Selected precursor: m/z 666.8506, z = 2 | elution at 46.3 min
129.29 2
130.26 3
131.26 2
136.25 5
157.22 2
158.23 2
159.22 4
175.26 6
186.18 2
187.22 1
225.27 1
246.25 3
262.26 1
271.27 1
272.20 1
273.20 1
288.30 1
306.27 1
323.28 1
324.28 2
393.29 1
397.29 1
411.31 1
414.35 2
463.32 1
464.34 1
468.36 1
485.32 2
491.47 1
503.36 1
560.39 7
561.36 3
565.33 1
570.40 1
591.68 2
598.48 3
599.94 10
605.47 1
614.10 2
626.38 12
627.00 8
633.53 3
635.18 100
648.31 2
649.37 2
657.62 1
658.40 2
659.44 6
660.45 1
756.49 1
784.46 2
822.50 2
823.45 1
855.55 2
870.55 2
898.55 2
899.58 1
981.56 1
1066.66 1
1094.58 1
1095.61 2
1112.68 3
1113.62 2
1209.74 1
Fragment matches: {"y9^2": 560.39, "y1": 175.26, "imm. W": 159.22, "b6": 598.48, "y1-NH3": 158.23, "b7": 784.46, "b8": 898.55, "a8": 870.55, "y1-H2O": 157.22, "b8 M+1": 899.58}
First choice: RGAEALWNM[Oxidation]LR
Probability: 0.90
PTMs: oxidation on M9; Formula: C57H93N19O16S; Theoretical neutral mass: 1331.6768 Da; Precursor mass error: +7.4 ppm; Protein match: Acetyl-CoA carboxylase, putative (Tb08.10K10.720, Q57YR7); Protein's organism: Trypanosoma brucei; Precursor neutral mass: 1331.687 Da; Order not fixed by the main ion series: R1-G2, A3-L6, M9-L10

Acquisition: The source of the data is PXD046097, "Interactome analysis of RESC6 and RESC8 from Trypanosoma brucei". Species sampled: Trypanosoma brucei. Sample details: strain: procyclic form 29-13; material: mitochondrial extract; extract: streptavidin pulldown of biotinylated proteins; genotype: RESC8-TurboID, RESC14 RNAi. Cleaved with trypsin. The measurements used Orbitrap Fusion Lumos as the mass spectrometer and HCD for fragmentation. Low-resolution MS/MS; allow 0.5 m/z on fragment masses.